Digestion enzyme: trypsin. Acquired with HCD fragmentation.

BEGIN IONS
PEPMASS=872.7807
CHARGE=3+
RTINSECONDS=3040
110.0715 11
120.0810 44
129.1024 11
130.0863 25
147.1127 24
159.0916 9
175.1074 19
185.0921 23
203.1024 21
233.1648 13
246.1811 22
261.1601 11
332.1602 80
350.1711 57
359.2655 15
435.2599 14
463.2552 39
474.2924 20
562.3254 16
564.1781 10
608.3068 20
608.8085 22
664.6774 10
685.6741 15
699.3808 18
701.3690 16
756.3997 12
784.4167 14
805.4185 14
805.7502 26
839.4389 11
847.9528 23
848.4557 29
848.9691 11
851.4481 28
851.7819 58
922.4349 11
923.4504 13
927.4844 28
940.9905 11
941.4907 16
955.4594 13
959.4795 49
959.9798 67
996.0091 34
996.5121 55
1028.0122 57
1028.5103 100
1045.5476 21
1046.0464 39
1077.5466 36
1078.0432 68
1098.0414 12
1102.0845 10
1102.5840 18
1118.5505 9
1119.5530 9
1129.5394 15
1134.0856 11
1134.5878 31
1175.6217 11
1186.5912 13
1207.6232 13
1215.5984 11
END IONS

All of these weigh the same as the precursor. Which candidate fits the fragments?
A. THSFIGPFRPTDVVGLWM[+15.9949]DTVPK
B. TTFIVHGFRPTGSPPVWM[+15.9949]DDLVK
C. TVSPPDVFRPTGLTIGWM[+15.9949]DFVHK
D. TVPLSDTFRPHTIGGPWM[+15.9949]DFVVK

The answer is B, TTFIVHGFRPTGSPPVWM[+15.9949]DDLVK.

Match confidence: confident
Peak identities:
1028.5103  y18 2+ isotope
332.1602  b3-H2O
1078.0432  y19 2+ isotope
959.9798  y17 2+ isotope
851.7819  parent-CH4SO 3+ isotope
1028.0122  y18 2+
350.1711  b3
996.5121  y18-CH4SO 2+ isotope
959.4795  y17 2+
120.0810  immonium F
463.2552  b4
1046.0464  y19-CH4SO 2+ isotope
1077.5466  y19 2+
996.0091  y18-CH4SO 2+
848.4557  b16 2+ isotope
851.4481  parent-CH4SO 3+
927.4844  y17-CH4SO 2+
805.7502  y21 3+ isotope
130.0863  y1-NH3
147.1127  y1
185.0921  b2-H2O
847.9528  b16 2+
608.8085  y10 2+ isotope
246.1811  y2
1045.5476  y19-CH4SO 2+
203.1024  b2
608.3068  y10 2+
474.2924  y4
175.1074  a2
699.3808  b6
1102.5840  y20-CH4SO 2+ isotope
941.4907  b17 2+ isotope
562.3254  b5
701.3690  b13 2+
1129.5394  b20 2+
359.2655  y3
435.2599  a4
805.4185  y21 3+
1207.6232  y21 2+
233.1648  int. FI-CO
756.3997  b7
1175.6217  y21-CH4SO 2+
839.4389  b16-NH3 2+
1134.0856  y20 2+
940.9905  b17 2+
1215.5984  y10
129.1024  y1-H2O
922.4349  y7
110.0715  immonium H
261.1601  int. FI
1102.0845  y20-CH4SO 2+
564.1781  int. WM[+15.9949]DD
1119.5530  y9 isotope
159.0916  immonium W
1118.5505  y9